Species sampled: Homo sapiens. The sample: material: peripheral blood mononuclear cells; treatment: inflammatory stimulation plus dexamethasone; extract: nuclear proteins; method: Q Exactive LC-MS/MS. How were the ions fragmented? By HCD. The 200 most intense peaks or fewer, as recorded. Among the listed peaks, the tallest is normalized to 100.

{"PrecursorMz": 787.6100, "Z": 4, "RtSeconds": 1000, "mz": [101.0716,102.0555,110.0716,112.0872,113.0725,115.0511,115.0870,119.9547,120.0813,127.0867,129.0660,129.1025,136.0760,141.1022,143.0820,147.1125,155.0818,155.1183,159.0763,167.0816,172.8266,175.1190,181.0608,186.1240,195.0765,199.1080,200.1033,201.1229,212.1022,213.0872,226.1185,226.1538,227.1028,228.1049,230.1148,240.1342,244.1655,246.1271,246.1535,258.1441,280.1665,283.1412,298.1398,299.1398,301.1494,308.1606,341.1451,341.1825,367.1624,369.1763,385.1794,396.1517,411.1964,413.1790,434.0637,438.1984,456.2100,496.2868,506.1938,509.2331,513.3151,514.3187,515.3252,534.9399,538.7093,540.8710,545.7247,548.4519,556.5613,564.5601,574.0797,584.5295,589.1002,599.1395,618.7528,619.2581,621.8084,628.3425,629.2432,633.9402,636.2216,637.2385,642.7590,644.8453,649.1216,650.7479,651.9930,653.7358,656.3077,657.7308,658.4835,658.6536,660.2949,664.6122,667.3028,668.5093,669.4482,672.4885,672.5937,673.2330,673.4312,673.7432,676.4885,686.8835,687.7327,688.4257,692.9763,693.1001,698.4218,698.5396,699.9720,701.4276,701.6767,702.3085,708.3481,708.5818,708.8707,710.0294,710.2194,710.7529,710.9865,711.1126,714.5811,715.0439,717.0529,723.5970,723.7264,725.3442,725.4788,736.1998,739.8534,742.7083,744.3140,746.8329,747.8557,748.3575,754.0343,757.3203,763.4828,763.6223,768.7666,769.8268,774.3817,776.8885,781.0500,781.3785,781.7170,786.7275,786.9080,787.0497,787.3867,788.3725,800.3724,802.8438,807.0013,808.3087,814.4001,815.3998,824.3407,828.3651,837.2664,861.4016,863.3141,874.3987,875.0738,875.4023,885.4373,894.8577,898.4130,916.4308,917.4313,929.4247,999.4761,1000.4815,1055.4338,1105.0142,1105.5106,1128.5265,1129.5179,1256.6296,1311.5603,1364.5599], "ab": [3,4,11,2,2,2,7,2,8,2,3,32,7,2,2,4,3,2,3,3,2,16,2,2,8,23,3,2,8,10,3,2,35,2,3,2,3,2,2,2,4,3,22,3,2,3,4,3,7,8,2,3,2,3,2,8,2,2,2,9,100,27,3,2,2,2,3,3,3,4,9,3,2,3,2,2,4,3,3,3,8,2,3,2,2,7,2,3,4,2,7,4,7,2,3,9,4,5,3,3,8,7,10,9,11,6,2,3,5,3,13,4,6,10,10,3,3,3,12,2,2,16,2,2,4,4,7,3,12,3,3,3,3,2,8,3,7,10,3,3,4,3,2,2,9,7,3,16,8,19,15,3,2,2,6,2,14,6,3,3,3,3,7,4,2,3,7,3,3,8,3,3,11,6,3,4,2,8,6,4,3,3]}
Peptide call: PEAASAPGSGNPC(cam)HEASAAQKENAGEDPGLAR with an M+1 precursor
Est. probability: 0.85
Calculated mass: 3145.4119 Da
From protein: Dermcidin (DCD, P81605)
Position in protein: 22-53
Taxon: Homo sapiens
Precursor neutral mass: 3146.411 Da (M+1 peak)
Residues the ladder does not order: P1-E2, A6-Q20, G25-E26, P28-L30
Fragment matches:
m/z 513.3151: y5
m/z 227.1028: b2
m/z 514.3187: y5 isotope
m/z 199.1080: a2
m/z 298.1398: b3
m/z 175.1190: y1
m/z 814.4001: y8
m/z 999.4761: y10
m/z 110.0716: Imm-H
m/z 509.2331: b6-H2O
m/z 1128.5265: y11
m/z 369.1763: b4
m/z 438.1984: b5-H2O
m/z 212.1022: int(AAS-H2O)
m/z 885.4373: y9
m/z 1000.4815: y10 isotope
m/z 815.3998: y8 isotope
m/z 102.0555: Imm-E
m/z 1256.6296: y12
m/z 230.1148: int(AAS)
m/z 101.0716: Imm-Q
m/z 299.1398: b3 isotope
m/z 413.1790: int(PGSGN)
m/z 628.3425: y6
m/z 226.1185: int(APG)
m/z 341.1825: a4
m/z 515.3252: y5 2nd isotope
m/z 246.1535: y2
m/z 228.1049: b2 isotope
m/z 496.2868: y5-NH3
m/z 456.2100: b5
m/z 301.1494: int(AASA)
m/z 112.0872: Imm-R-NH3